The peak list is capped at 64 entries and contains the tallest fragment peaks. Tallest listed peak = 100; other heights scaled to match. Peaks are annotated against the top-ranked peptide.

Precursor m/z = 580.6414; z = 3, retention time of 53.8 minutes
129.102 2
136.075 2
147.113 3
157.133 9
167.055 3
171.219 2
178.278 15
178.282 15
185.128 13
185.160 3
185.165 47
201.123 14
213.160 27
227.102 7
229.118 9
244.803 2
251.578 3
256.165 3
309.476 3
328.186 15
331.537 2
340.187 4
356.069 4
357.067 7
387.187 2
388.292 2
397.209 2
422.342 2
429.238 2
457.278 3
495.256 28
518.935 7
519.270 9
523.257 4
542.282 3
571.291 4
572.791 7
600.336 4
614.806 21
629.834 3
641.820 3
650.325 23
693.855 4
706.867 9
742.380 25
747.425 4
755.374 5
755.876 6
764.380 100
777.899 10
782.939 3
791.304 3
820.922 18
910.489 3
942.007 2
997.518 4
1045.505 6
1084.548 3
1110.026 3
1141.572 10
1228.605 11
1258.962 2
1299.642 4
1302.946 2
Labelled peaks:
y(1)	147.11
y(3)	388.29
y(6)	747.43
y(7)	910.49
y(8)	997.52
y(9)	1084.55
y(10)	1141.57
y(10)++	571.29
y(11)	1228.61
y(11)++	614.81
y(12)	1299.64
y(12)++	650.33
y(13)++	706.87
y(14)++	764.38
y(15)++	820.92
b(2)	213.16
b(3)	328.19
y(1)-H2O	129.10
y(14)-H2O++	755.37
a(2)	185.17
int(LA-CO)	157.13
int(LA)	185.13
int(LD-CO)	201.12
int(LD)	229.12
int(DLAS)	387.19
immonium Y	136.08
y(14)-H2O++ isotope	755.88
Putative peptide: VLDLASGSSYTEELKK
ID confidence: near certain
Competing matches: none
Molecular formula: C76H126N18O28
Monoisotopic mass: 1738.8989 Da
Matched intensity: 64%
Bonds covered: 12 of 15
Source protein: 5-deoxy-glucuronate isomerase (iolB, P42413)
Residues: 37-52
Precursor neutral mass: 1738.902 Da
Residues the ladder does not order: T11-E13, L14-K15

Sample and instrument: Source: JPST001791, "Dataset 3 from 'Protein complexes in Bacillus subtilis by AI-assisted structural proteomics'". The sample originates from Bacillus subtilis subsp. subtilis str. 168. Sample conditions: strain: 168; material: cells, soluble proteome; treatment: in-cell crosslinking with DSSO; extract: crosslinked peptides enriched by cation exchange and size exclusion chromatography. Digested with trypsin. The instrument was Orbitrap Fusion Lumos.